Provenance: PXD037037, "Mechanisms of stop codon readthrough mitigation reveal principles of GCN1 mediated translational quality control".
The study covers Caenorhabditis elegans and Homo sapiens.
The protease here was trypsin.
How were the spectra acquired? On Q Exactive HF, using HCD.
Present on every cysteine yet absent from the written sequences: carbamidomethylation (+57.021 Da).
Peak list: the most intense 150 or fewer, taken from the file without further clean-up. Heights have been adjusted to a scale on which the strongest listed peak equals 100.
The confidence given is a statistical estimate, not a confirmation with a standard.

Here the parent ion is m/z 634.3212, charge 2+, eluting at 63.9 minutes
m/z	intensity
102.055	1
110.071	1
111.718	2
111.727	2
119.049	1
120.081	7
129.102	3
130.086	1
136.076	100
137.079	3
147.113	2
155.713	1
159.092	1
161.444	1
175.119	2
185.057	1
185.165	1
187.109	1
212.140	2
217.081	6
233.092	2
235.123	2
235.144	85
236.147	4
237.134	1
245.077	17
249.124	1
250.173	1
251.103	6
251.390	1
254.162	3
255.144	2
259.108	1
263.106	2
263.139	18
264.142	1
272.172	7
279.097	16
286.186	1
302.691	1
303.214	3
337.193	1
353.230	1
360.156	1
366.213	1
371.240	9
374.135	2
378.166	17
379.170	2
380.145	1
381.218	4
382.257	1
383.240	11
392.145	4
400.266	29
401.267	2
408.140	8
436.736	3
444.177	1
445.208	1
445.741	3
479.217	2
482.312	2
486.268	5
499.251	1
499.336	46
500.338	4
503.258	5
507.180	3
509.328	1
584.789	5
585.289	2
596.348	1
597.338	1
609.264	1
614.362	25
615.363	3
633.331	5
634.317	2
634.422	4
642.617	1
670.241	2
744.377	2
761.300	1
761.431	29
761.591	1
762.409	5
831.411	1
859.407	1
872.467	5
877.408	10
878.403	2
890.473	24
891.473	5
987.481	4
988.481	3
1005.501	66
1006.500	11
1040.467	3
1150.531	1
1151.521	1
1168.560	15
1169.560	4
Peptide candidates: {"VYDEFDVPRK": "99%"}
Elemental formula: C58H86N14O18
Theoretical neutral mass: 1266.6245 Da
Error: +2.7 ppm
Matched intensity: 86%
Bond coverage: 9 of 9
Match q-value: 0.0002
Species: Caenorhabditis elegans
Measured neutral mass: 1266.628 Da
Peak labels: 136.08 [immonium Y], 235.14 [a2], 1005.50 [y8], 499.34 [y4], 400.27 [y3], 761.43 [y6], 614.36 [y5], 890.47 [y7], 263.14 [b2], 378.17 [b3], 245.08 [int. DE], 279.10 [int. YD], 1168.56 [y9], 1006.50 [y8 iso1], 383.24 [y3-17], 408.14 [int. YDE], 120.08 [immonium F], 217.08 [int. DE-28], 251.10 [int. YD-28], 584.79 [y9^2], 891.47 [y7 iso1], 872.47 [y7-18], 503.26 [y8^2], 500.34 [y4 iso1], 236.15 [a2 iso1], 381.22 [y6^2], 392.15 [int. DEF], 1169.56 [y9 iso1], 987.48 [y8-18], 615.36 [y5 iso1], 254.16 [int. PR], 436.74 [y7-18^2], 988.48 [y8-18 iso1], 137.08 [immonium Y iso1], 303.21 [y2], 445.74 [y7^2], 129.10 [y1-18], 482.31 [y4-17], 374.14 [int. DEF-18], 401.27 [y3 iso1], 585.29 [y9^2 iso1], 147.11 [y1], 634.32 [p^2], 379.17 [b3 iso1], 353.23 [int. VPR], 597.34 [y5-17], 596.35 [y5-18], 264.14 [b2 iso1], 130.09 [y1-17], 102.06 [immonium E], 382.26 [y3-18], 360.16 [b3-18], 286.19 [y2-17]